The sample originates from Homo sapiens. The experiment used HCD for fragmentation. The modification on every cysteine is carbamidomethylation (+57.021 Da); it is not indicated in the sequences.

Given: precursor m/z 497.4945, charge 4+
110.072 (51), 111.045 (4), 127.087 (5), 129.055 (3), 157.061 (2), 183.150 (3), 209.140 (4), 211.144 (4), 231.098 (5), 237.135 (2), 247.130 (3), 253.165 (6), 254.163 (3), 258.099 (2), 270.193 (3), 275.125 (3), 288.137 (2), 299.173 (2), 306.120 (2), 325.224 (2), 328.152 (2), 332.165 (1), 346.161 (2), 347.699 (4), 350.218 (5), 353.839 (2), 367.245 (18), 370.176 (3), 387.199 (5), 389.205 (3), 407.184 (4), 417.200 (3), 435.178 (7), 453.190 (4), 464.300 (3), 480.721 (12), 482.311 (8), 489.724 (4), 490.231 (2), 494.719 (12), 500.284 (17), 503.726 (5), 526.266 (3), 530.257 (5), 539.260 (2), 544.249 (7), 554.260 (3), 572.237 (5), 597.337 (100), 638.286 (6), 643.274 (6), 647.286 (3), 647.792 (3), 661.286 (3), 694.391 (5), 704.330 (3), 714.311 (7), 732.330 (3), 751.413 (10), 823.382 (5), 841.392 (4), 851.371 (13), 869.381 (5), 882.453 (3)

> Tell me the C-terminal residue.
Aspartate, symbol D.

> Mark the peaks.
231.098 (y2 +PD), 387.199 (y3 +R), 500.284 (y4 +L), 597.337 (y5 +P), 299.173 (y5²⁺), 694.391 (y6 +P), 347.699 (y6²⁺), 751.413 (y7 +G), 882.453 (y8 +M), 453.190 (b3 +EWH), 661.286 (b5 +HA), 732.330 (b6 +A), 869.381 (b7 +H), 503.726 (b8²⁺ +H), 647.286 (b11²⁺ +VMG), 370.176 (y3-NH3), 435.178 (b3-H2O), 572.237 (b4-H2O), 643.274 (b5-H2O), 714.311 (b6-H2O), 851.371 (b7-H2O), 494.719 (b8-H2O²⁺), 544.249 (b9-H2O²⁺), 638.286 (b11-H2O²⁺), 288.137 (a2), 704.330 (a6), 841.392 (a7), 183.150 (PL-CO internal), 209.140 (HV-CO internal), 211.144 (PL internal), 237.135 (HV internal), 247.130 (HH-CO internal), 254.163 (RP internal), 270.193 (LR internal), 275.125 (HH internal), 346.161 (HHA internal), 367.245 (PLR internal), 417.200 (HHAA internal), 464.300 (PPLR internal), 110.072 (immonium H), 647.792 (b11²⁺ iso1)

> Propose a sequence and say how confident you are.
EWHHAAHHVMGPPLRPD
Chance of being right: 0.99

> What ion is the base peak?
m/z: 597.337 | Ion: y5 | Description: the last 5 residues (PLRPD), charge 1+

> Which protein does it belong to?
Dihydropyrimidinase (DPYS, Q14117), residues 288 to 304.